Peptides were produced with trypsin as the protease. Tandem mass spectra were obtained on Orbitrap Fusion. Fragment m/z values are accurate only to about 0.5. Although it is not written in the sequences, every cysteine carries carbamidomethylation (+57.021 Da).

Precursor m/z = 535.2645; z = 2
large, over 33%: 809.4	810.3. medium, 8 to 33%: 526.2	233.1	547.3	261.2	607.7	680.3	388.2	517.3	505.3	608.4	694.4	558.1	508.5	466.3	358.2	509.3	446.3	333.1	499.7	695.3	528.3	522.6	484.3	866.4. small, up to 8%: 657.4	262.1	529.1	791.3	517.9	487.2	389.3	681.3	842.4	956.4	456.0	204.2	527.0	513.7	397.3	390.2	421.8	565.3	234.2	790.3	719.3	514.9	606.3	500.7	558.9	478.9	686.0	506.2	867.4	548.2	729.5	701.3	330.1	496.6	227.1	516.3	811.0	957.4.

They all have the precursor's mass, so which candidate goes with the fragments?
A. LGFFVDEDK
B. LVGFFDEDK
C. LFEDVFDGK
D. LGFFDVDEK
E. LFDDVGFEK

C, LFEDVFDGK.

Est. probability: 99%
Assigned peaks: 809.4: y_7+ | 810.3: y_7+ M+1 | 526.2: p-H2O++ | 233.1: a_2+ | 547.3: y_5-H2O+ | 261.2: b_2+ | 680.3: y_6+ | 505.3: b_4+ | 466.3: y_4+ | 866.4: b_7+ | 791.3: y_7-H2O+ | 487.2: b_4-H2O+ | 681.3: y_6+ M+1 | 956.4: y_8+ | 204.2: y_2+ | 390.2: b_3+ | 565.3: y_5+ | 506.2: b_4+ M+1 | 867.4: b_7+ M+1 | 957.4: y_8+ M+1